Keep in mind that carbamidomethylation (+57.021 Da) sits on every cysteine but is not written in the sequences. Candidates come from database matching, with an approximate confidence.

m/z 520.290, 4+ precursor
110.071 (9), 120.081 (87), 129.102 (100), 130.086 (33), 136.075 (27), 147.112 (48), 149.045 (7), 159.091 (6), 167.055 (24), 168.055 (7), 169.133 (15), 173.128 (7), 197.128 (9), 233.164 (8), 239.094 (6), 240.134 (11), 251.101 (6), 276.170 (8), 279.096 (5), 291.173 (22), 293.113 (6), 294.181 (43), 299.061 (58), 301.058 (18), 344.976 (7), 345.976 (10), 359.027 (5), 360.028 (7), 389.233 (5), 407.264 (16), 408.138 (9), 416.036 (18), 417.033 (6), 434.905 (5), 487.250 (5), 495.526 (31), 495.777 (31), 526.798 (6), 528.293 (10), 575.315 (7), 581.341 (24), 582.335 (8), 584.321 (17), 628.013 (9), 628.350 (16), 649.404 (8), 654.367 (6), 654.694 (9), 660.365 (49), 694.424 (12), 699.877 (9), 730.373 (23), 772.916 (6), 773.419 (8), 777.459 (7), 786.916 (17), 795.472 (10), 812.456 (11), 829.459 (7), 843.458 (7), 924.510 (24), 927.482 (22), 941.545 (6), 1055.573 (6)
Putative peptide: VPVRLDLTEKDYEILFK
Assignment confidence: 90%
Mods: none
Formula: C97H156N22O28
Monoisotopic mass: 2077.1459 Da
Intensity explained: 58%
Bond coverage: 9 of 16
Protein: Gamma-glutamyl hydrolase (GGH, Q92820)
Neutral mass: 2077.131 Da
Residues whose order the peaks leave open: V3-D6, L7-E9, Y12-I14
Peak annotations:
* 147.112 = y1
* 294.181 = y2
* 407.264 = y3
* 812.456 = y6
* 927.482 = y7
* 1055.573 = y8
* 528.293 = y8^2+
* 699.877 = y11^2+
* 628.013 = y15^3+
* 660.365 = y16^3+
* 495.526 = y16^4+
* 197.128 = b2
* 129.102 = y1-H2O
* 130.086 = y1-NH3
* 276.170 = y2-H2O
* 169.133 = a2
* 408.138 = DYE internal
* 581.341 = PVRLD internal
* 694.424 = PVRLDL internal
* 120.081 = immonium F
* 136.075 = immonium Y
* 495.777 = y16^4+ isotope
* 628.350 = y15^3+ isotope

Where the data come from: Sample source (organism): Homo sapiens. Experimental condition: material: urine; clinical group: healthy; extract: protein fraction (ultrafiltration retentate, digested); fraction: fraction 7-9; method: LC-MS/MS, Q Exactive. How were the ions fragmented? By HCD.